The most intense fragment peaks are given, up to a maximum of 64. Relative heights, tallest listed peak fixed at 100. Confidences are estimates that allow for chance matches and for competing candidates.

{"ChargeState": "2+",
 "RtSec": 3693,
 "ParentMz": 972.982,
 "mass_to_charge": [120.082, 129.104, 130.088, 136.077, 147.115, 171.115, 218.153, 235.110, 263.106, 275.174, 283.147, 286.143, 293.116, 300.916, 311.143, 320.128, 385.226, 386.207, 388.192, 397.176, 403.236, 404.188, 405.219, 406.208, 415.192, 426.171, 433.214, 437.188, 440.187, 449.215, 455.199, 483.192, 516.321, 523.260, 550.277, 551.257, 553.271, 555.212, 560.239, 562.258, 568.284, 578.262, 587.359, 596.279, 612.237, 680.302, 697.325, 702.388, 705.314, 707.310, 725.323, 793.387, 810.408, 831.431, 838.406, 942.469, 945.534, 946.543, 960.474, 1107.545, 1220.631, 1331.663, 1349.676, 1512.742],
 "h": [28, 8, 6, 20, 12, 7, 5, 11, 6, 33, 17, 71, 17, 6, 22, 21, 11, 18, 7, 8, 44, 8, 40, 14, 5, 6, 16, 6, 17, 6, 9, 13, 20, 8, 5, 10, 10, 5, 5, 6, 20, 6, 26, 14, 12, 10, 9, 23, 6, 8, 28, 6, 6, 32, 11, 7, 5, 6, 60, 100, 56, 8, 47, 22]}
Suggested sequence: LGDFYELFEEDAIQGAK
Probability correct: 99%
Elemental formula: C89H129N19O30
Monoisotopic mass: 1943.9153 Da
Share of listed intensity explained: 86%
Order not shown by the fragments: L1-G2
Identified fragments: {"1107.545": "y10", "286.143": "b3", "960.474": "y9", "1220.631": "y11", "1349.676": "y12", "403.236": "y4", "405.219": "a4", "275.174": "y3", "831.431": "y8", "120.082": "Imm-F", "725.323": "b6", "587.359": "y6", "702.388": "y7", "1512.742": "y13", "311.143": "int FY", "320.128": "int GDF", "136.077": "Imm-Y", "568.284": "a5", "516.321": "y5", "386.207": "y4-NH3", "440.187": "int FYE", "293.116": "int YE", "283.147": "int FY-CO", "433.214": "b4", "596.279": "b5", "483.192": "int GDFY", "147.115": "y1", "385.226": "y4-H2O", "235.110": "int DF-CO", "838.406": "b7", "553.271": "int FYEL", "697.325": "a6", "1331.663": "y12-H2O", "707.310": "b6-H2O", "129.104": "y1-H2O", "942.469": "y9-H2O", "171.115": "b2", "263.106": "int DF", "426.171": "int DFY", "810.408": "a7", "130.088": "y1-NH3", "555.212": "int DFYE", "218.153": "y2"}

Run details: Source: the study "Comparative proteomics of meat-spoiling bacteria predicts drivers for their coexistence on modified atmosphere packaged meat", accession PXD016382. Experimental condition: material: bacterial cells; medium: meat simulation medium; time: exponential growth phase. The protein sample was treated with trypsin for digestion. The instrument in this experiment was Q Exactive HF-X; ions were fragmented by HCD.